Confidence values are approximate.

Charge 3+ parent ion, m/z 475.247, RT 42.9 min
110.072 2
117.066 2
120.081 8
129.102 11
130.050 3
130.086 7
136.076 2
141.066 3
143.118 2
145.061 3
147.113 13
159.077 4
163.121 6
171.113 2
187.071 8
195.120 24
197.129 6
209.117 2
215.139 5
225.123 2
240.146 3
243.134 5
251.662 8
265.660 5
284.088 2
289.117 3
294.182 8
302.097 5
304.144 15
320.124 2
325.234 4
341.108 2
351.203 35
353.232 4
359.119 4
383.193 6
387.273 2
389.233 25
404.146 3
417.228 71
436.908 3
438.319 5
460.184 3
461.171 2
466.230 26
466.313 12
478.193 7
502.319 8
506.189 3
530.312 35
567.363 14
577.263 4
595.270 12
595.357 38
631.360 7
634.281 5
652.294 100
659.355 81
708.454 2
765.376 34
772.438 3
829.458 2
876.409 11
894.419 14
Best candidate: RM(ox)ILELGEDGFK
Confidence: 99%
Matched intensity: 85%
Source protein: Mitochondrial genome maintenance exonuclease 1 (MGME1, Q9BQP7)
Taxon: Homo sapiens
Explained peaks: 147.113 is y1 | 294.182 is y2 | 351.203 is y3 | 466.230 is y4 | 595.270 is y5 | 652.294 is y6 | 765.376 is y7 | 383.193 is y7(2+) | 894.419 is y8 | 304.144 is b2 | 417.228 is b3 | 209.117 is b3(2+) | 530.312 is b4 | 265.660 is b4(2+) | 659.355 is b5 | 772.438 is b6 | 829.458 is b7 | 129.102 is y1-H2O | 130.086 is y1-NH3 | 577.263 is y5-H2O | 634.281 is y6-H2O | 876.409 is y8-H2O | 240.146 is b2-CH4SO | 353.232 is b3-CH4SO | 466.313 is b4-CH4SO | 595.357 is b5-CH4SO | 389.233 is a3 | 502.319 is a4 | 631.360 is a5 | 143.118 is int. LG-CO | 159.077 is int. GE-CO | 171.113 is int. LG | 187.071 is int. GE | 215.139 is int. LE-CO | 225.123 is int. LE-H2O | 243.134 is int. LE | 284.088 is int. GED-H2O | 302.097 is int. GED | 320.124 is int. DGF | 359.119 is int. GEDG | 120.081 is imm(F)

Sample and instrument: The biological material was derived from Homo sapiens. Peptide fragmentation: HCD.